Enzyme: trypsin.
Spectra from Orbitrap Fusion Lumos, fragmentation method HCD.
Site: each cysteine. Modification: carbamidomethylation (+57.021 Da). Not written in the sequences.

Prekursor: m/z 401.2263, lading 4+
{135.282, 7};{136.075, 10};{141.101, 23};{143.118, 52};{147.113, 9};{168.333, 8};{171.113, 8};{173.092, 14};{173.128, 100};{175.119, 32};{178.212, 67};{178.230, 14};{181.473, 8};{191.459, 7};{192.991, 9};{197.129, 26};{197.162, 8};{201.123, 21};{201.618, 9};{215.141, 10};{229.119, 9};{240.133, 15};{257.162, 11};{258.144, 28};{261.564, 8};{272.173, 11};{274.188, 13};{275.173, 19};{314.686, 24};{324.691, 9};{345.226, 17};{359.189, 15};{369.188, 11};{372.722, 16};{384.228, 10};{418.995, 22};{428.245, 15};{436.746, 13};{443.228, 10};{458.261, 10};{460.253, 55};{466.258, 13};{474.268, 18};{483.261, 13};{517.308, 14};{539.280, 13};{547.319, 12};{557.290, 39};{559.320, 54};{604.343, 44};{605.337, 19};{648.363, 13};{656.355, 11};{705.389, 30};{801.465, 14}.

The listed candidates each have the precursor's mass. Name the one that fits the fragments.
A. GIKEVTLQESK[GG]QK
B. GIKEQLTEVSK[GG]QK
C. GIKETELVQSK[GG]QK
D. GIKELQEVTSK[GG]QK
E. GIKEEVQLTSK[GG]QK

It is E, GIKEEVQLTSK[GG]QK.

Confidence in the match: 0.99
Labelled peaks: 141.101 is b3-H2O++; 143.118 is a2; 147.113 is y1; 171.113 is b2; 257.162 is y2-H2O; 258.144 is y2-NH3; 275.173 is y2; 428.245 is b4; 517.308 is y3; 539.280 is b5-H2O; 557.290 is b5; 604.343 is y4; 656.355 is b6; 705.389 is y5